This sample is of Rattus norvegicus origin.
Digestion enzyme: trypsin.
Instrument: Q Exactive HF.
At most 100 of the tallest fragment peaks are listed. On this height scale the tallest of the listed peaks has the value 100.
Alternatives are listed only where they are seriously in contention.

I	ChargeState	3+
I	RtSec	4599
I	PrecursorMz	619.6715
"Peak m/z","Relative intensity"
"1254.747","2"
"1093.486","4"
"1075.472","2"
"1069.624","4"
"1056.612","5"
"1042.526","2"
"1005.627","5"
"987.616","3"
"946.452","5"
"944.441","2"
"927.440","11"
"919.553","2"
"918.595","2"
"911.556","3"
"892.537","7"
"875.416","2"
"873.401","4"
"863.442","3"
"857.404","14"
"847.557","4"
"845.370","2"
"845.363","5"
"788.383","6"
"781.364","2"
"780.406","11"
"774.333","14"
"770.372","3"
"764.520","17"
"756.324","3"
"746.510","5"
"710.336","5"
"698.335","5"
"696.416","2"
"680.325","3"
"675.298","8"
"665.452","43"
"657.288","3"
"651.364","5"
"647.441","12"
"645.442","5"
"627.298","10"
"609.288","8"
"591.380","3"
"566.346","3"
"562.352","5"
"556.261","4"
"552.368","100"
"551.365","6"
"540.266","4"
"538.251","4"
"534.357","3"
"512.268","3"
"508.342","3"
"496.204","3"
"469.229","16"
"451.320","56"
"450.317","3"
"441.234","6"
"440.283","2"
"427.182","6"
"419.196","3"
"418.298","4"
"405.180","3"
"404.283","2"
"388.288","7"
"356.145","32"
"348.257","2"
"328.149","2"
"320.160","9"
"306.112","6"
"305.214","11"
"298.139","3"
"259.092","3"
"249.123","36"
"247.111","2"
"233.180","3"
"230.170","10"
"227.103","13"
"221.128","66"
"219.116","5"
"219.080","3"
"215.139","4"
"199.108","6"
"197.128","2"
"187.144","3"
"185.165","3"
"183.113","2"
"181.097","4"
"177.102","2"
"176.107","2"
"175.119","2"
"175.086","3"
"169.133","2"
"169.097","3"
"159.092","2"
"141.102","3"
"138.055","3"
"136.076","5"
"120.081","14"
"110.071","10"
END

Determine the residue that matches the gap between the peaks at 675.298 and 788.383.
For a gap of 113.085, the match is leucine or isoleucine (L/I), with residue mass 113.084.

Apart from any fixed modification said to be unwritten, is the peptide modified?
Yes. Mods: oxidation on M10 and a TMTpro tag on K14.

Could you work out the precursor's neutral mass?
The m/z less the proton mass (1.00728), all multiplied by 3, is 1855.993 Da.

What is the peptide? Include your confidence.
#1 TFAPEEISAM(+15.99)VLTK(+304.21) [very high]

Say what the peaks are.
120.081 is immonium F, 141.102 is int(AP-CO), 169.097 is int(AP), 187.144 is int(LT-CO), 197.128 is int(LT-H2O), 199.108 is int(PE-CO), 215.139 is int(LT), 219.080 is int(AM(+15.99)), 219.116 is int(M(+15.99)V-CO), 221.128 is a(2), 227.103 is int(PE), 247.111 is int(M(+15.99)V), 249.123 is b(2), 259.092 is int(EE), 298.139 is int(APE), 305.214 is whole tag, 306.112 is int(SAM(+15.99)), 320.160 is b(3), 356.145 is int(PEE), 405.180 is int(SAM(+15.99)V), 419.196 is int(ISAM(+15.99)), 427.182 is int(APEE), 451.320 is y(1), 469.229 is int(PEEI), 534.357 is y(2)-H2O, 552.368 is y(2), 556.261 is int(PEEIS), 627.298 is int(PEEISA), 647.441 is y(3)-H2O, 657.288 is b(6)-H2O, 665.452 is y(3), 675.298 is b(6), 746.510 is y(4)-H2O, 764.520 is y(4), 770.372 is b(7)-H2O, 788.383 is b(7), 847.557 is y(5)-CH4SO, 857.404 is b(8)-H2O, 875.416 is b(8), 911.556 is y(5), 918.595 is y(6)-CH4SO, 946.452 is b(9), 1005.627 is y(7)-CH4SO, 1069.624 is y(7), 1075.472 is b(10)-H2O, 1093.486 is b(10)

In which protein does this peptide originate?
Endoplasmic reticulum chaperone BiP (Hspa5, P06761), residues 139 to 152.

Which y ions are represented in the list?
y1, y2, y3, y4, y5 and y7.

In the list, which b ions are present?
b2, b3, b6, b7, b8, b9 and b10.

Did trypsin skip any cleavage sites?
Zero.